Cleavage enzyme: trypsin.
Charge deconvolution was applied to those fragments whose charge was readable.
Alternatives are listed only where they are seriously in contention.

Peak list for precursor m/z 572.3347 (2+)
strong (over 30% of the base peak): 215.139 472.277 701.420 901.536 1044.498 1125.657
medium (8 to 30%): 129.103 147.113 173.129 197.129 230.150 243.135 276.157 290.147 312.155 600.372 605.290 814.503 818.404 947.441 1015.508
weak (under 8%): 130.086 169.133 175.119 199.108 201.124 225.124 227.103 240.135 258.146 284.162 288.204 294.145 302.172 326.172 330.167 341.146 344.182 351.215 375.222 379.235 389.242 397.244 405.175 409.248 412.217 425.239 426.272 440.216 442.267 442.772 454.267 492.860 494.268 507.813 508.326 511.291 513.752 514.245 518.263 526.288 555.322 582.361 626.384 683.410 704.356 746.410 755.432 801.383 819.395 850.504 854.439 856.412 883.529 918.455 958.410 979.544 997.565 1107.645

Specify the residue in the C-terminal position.
K, that is, lysine.

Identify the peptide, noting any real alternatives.
ELSITKPVEK
Match confidence: confident, 99%
Other possibilities: none in contention

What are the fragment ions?
129.103 (y1-18); 130.086 (y1-17); 147.113 (y1); 169.133 (internal-PV-28); 173.129 (internal-LS-28); 197.129 (internal-PV); 201.124 (internal-LS); 215.139 (a2); 225.124 (b2-18); 230.150 (internal-TK); 243.135 (b2); 258.146 (y2-18); 276.157 (y2); 302.172 (a3); 312.155 (b3-18); 326.172 (internal-PVE); 330.167 (b3); 351.215 (y6^2); 375.222 (y3); 425.239 (b4-18); 426.272 (internal-TKPV); 442.267 (y8-18^2); 442.772 (y8-18^2 isotope); 454.267 (y4-18); 472.277 (y4); 507.813 (y9^2); 526.288 (b5-18); 582.361 (y5-18); 600.372 (y5); 683.410 (y6-18); 701.420 (y6); 814.503 (y7); 850.504 (b8-18); 883.529 (y8-18); 901.536 (y8); 979.544 (b9-18); 997.565 (b9)

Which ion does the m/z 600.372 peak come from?
m/z 600.372 is labelled y5, which refers to the last 5 residues (KPVEK), charge 1+.

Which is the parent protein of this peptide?
Uncharacterized protein LOC113492256 (LOC113492256, A0A7E5VB19, Trichoplusia ni), residues 180 to 189.

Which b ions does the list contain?
b2, b3 and b9.